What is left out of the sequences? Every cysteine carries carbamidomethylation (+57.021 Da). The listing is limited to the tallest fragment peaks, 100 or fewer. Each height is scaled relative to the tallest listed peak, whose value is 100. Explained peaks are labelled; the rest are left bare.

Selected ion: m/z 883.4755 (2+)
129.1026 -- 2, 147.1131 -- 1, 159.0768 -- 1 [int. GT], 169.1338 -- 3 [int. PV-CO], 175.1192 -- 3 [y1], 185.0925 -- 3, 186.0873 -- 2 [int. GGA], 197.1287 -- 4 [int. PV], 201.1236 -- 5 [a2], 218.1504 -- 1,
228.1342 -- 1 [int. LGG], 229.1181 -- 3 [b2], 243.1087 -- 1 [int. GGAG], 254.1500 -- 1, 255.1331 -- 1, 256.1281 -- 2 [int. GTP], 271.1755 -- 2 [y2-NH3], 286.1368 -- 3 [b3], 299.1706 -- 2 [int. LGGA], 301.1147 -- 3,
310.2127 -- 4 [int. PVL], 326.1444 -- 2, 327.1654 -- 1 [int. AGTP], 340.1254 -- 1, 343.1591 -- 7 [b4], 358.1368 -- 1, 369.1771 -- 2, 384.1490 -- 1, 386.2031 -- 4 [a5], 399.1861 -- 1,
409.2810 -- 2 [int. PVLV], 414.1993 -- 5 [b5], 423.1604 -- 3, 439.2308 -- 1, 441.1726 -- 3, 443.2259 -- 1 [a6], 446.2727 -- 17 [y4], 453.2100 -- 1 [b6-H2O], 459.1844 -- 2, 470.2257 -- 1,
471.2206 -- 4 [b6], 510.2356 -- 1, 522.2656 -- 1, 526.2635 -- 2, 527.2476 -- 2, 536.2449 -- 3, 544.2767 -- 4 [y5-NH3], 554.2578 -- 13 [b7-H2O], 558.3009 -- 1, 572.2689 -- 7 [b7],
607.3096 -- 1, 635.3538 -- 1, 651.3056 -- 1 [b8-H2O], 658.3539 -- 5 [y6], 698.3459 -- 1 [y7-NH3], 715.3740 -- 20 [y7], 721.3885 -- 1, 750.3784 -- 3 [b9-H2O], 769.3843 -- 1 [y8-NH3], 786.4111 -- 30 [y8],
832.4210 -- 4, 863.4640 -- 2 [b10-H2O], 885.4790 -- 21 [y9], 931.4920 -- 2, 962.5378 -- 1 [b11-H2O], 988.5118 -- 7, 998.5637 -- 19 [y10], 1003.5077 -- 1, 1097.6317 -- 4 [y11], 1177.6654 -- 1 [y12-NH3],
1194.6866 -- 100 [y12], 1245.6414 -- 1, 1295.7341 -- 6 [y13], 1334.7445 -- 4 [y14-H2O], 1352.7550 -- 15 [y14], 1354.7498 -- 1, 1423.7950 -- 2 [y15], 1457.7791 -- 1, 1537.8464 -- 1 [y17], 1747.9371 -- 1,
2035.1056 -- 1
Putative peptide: DLGGAGTPVLVAGPDGTLR
P(correct): 0.99
PTMs: none; Chemical formula: C76H128N22O26; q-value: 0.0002; Species: Streptomyces rimosus; Precursor neutral mass: 1764.936 Da

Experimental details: This sample is of Streptomyces rimosus subsp. rimosus origin. Glass-bead lysis in ammonium bicarbonate, trifluoroethanol, DTT/iodoacetamide, trypsin digestion, SepPak cleanup; nanoLC C18 67 min gradient on Q Exactive Plus, data-dependent top 10 HCD; MaxQuant label-free quantification. Sample details: material: cells. Digestion enzyme: trypsin. Peaks come from MaxQuant's processed lists, in which most multiply charged fragments are given as 1+.